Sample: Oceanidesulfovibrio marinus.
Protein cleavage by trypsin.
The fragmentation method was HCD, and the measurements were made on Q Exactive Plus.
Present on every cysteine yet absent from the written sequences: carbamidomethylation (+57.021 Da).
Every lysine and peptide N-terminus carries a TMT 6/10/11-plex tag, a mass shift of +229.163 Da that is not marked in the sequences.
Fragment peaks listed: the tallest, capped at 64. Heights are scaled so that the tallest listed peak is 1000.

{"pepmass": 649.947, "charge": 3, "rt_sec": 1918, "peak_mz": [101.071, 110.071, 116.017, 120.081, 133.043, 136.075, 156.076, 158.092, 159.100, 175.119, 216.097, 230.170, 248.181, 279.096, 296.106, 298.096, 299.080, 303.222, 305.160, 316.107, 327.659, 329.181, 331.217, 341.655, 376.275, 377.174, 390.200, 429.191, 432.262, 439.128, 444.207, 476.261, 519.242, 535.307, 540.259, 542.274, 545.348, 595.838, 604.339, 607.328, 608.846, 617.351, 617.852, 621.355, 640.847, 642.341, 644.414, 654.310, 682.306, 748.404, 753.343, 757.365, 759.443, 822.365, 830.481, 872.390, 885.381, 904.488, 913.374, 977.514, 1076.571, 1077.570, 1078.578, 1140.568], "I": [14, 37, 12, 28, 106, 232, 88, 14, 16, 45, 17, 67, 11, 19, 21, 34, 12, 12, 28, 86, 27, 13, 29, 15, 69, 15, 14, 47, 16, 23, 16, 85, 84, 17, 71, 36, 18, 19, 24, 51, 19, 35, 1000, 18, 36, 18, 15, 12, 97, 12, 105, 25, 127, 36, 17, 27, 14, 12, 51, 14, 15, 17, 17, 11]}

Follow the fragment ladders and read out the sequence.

Precursor record: m/z 649.947 | charge 3+ | neutral mass 1946.819 Da.

y ladder, starting at 19.018 for water plus a proton, read from the C-terminus:
y1 156.076: +137.058 = H
y2 316.107: +160.031 = C(+57.02)
y3 429.191: +113.084 = L/I
y4 542.274: +113.083 = L/I
y6 757.365: +215.091 = a gap (could be N + T, or Q + S, in either order)
y7 872.390: +115.025 = D
The whole peptide (MH+) lies 1075.44 above the last y ion, matching residues not identified by this step

b fragments, read from the N-terminus, starting with one proton (1.007):
b1 390.200: +389.193 = C(+57.02) with the terminal +229.16
b2 519.242: +129.042 = E
b3 682.306: +163.064 = Y
b4 753.343: +71.037 = A
b5 913.374: +160.031 = C(+57.02)

Joining the ladders at b 913.374 and y 872.390: 163.07 = Y

From these steps alone: CEYACYD[215.091 Da]LLCH. Any L could be I.

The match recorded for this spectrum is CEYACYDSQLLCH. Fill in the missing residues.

215.091 Da is SQ, whose residues add up to 215.091.
The whole peptide comes to 1946.816 Da, against 1946.819 measured.

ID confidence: high
Fragment matches:
Y immonium 136.075
C(cam) immonium 133.043
b4+ 753.343
b3+ 682.306
y1+ 156.076
y2+ 316.107
b2+ 519.242
intact tag 230.170
b5+ 913.374
y3+ 429.191
H immonium 110.071
y4+ 542.274
y2-H2O+ 298.096
y7+ 872.390
y6+ 757.365
internal CYD 439.128
internal DSQL 444.207
a5+ 885.381
Q immonium 101.071
b1+ 390.200
internal SQL 329.181
a3+ 654.310